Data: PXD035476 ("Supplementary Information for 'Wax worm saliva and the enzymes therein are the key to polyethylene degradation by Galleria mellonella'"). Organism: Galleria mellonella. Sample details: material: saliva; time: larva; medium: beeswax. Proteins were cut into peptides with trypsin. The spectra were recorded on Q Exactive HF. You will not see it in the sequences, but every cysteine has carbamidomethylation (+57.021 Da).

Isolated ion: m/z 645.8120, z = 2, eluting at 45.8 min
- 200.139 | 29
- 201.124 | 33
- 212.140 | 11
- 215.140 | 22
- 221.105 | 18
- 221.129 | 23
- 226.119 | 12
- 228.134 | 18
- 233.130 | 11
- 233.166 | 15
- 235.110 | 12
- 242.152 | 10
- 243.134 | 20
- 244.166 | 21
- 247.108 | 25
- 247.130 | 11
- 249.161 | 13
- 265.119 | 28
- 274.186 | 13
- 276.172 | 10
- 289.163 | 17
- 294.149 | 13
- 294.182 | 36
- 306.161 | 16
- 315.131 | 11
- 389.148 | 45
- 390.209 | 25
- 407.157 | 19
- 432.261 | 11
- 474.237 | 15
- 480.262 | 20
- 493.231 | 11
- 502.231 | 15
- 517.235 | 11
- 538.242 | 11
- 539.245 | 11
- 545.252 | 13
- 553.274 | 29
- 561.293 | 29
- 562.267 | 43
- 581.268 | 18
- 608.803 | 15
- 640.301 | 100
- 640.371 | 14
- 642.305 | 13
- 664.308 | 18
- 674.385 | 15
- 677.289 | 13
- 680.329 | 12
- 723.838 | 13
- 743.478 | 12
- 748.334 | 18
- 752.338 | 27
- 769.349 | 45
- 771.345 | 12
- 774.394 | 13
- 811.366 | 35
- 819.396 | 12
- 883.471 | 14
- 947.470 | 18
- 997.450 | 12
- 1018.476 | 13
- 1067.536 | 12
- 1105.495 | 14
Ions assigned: none made
Suggested sequence: no confident match